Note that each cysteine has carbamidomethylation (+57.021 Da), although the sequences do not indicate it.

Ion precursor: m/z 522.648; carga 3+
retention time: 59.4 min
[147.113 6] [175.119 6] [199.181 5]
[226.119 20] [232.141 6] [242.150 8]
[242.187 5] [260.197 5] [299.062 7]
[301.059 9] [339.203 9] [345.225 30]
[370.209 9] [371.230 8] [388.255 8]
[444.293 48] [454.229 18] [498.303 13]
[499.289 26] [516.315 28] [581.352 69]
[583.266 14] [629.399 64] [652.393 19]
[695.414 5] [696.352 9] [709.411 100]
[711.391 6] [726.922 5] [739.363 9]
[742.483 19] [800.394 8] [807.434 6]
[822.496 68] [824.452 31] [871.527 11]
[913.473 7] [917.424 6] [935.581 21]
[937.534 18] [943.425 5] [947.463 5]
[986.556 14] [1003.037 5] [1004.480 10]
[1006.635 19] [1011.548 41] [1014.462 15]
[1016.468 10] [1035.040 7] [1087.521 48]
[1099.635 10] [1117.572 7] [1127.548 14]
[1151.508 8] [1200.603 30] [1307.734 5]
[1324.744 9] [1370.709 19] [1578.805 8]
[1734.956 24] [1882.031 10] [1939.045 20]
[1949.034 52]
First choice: IKPQIDELLQQIK
ID confidence: confident, 99%
Also possible: none
Modifications: none; Explained intensity: 29%; Precursor neutral mass: 1564.922 Da; Order not shown by the fragments: P3-Q4
Assigned peaks: 147.113 y1, 242.187 b2, 260.197 y2, 339.203 b6-H2O 2+, 370.209 internal-LQQ, 371.230 y3-NH3, 388.255 y3, 454.229 internal-PQID, 498.303 y4-H2O, 499.289 y4-NH3, 516.315 y4, 629.399 y5, 695.414 b6, 696.352 internal-PQIDEL, 726.922 y12 2+, 742.483 y6, 824.452 b7, 871.527 y7, 937.534 b8, 986.556 y8, 1099.635 y9, 1324.744 y11
Probably mixed in: M(+15.99)GFNERETVALLGAHVLGR (4+, m/z 522.28): 175.119 y1, 232.141 y2, 345.225 y3, 444.293 y4, 581.352 y5, 652.393 y6, 709.411 y7, 822.496 y8, 935.581 y9, 1151.508 b10, 1734.956 y16, 1882.031 y17, 1939.045 y18

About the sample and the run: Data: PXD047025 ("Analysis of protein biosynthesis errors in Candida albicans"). The sample under study is from Candida albicans. Protease for the digest: trypsin. Instrument: Q Exactive.